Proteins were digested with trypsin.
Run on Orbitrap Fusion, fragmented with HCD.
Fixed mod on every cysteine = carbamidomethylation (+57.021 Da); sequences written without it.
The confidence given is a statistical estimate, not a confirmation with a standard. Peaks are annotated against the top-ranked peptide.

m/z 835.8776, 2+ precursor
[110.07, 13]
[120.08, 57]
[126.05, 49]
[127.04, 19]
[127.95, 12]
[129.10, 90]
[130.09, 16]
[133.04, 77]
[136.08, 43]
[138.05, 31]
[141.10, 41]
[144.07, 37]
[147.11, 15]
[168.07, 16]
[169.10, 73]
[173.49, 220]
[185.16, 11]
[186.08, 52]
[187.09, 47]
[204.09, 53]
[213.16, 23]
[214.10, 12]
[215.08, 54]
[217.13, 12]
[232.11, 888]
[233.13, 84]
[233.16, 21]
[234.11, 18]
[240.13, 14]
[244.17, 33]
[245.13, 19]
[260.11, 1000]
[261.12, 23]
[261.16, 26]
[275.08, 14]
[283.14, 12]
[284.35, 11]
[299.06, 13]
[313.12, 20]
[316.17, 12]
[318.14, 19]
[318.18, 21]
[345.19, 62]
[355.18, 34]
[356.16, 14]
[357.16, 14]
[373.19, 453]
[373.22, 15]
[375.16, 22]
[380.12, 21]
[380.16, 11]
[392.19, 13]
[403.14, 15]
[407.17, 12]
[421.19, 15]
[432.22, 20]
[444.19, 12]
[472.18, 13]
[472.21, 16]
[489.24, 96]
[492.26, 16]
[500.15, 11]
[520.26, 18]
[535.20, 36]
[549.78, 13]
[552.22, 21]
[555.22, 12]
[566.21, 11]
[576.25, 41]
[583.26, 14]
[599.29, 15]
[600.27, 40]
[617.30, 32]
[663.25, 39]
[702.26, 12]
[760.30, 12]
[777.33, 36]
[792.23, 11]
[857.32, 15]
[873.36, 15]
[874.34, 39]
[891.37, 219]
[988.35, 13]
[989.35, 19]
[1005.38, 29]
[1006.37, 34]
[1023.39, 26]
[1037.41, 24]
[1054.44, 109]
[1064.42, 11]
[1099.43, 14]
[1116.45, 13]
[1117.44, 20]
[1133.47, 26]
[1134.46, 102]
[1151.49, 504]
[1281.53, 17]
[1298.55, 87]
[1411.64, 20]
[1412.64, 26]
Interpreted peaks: 147.11 = y1, 261.16 = y2, 318.18 = y3, 432.22 = y4, 489.24 = y5, 617.30 = y6, 777.33 = y7, 891.37 = y9, 1151.49 = y11, 576.25 = y11^2, 1298.55 = y12, 1411.64 = y13, 260.11 = b2, 373.19 = b3, 520.26 = b4, 129.10 = y1-H2O, 130.09 = y1-NH3, 472.21 = y5-NH3, 600.27 = y6-NH3, 760.30 = y7-NH3, 874.34 = y9-NH3, 1037.41 = y10-NH3, 1134.46 = y11-NH3, 1281.53 = y12-NH3, 355.18 = b3-H2O, 133.04 = a1, 232.11 = a2, 345.19 = a3, 492.26 = a4, 185.16 = internal VL-CO, 213.16 = internal VL, 217.13 = internal FP-CO, 233.13 = internal PY-CO, 245.13 = internal FP, 261.12 = internal PY, 275.08 = internal GGC, 318.14 = internal PYG, 375.16 = internal PYGG, 403.14 = internal GGCQ, 535.20 = internal PYGGC, 663.25 = internal PYGGCQ, 120.08 = immonium F, 136.08 = immonium Y, 1412.64 = y13 M+1
Putative peptide: CVLFPYGGCQGNGNK - firm, 99%
Mods: only the fixed ones
Formula: C71H107N21O22S2
Mass error: +3.9 ppm
Observed mass: 1669.741 Da